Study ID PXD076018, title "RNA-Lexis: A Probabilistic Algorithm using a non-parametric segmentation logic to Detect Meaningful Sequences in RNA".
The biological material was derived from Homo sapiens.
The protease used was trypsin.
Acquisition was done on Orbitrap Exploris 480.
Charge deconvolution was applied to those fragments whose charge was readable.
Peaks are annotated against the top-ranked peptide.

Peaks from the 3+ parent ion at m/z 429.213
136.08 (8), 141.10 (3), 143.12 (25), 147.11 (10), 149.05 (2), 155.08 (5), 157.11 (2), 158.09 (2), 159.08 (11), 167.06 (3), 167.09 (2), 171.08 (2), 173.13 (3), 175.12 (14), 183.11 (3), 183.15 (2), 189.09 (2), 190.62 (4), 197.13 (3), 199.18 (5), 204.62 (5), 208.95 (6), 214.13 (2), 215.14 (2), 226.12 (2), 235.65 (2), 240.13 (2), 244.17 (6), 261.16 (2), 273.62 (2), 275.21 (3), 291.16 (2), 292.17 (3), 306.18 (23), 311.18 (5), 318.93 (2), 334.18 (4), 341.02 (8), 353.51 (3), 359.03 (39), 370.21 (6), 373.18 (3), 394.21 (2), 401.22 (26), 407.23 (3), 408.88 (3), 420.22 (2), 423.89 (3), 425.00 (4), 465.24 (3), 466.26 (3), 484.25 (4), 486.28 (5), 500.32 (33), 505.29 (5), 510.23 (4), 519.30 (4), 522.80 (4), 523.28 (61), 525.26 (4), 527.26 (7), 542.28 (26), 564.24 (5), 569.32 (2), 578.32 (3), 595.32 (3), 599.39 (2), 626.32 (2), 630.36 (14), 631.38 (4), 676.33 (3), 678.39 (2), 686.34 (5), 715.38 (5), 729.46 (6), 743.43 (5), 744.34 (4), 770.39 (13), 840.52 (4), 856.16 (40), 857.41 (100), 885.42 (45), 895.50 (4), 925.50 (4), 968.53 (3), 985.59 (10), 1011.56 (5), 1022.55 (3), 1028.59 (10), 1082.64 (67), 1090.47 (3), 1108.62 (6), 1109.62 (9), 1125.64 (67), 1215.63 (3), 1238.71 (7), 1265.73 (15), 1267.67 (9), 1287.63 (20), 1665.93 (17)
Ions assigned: y1 +R (175.12), y3 +PE (401.22), b2++ +RR (157.11), b3++ +N (214.13), b4 +D (542.28), b6 +LD (770.39), b7 +D (885.42), y1-NH3 (158.09)
Candidate sequences:
- RRNDLDDPER (fairly high)
Modifications: none | Elemental formula: C50H84N20O20 | Matched intensity: 13% | Bonds covered: 6 of 9 | Protein: Splicing factor 3B subunit 3 (SF3B3, Q15393) | Residues: 274-283 | Taxon: Homo sapiens | Observed mass: 1284.617 Da | Residues whose order the peaks leave open: L5-D6, P8-E9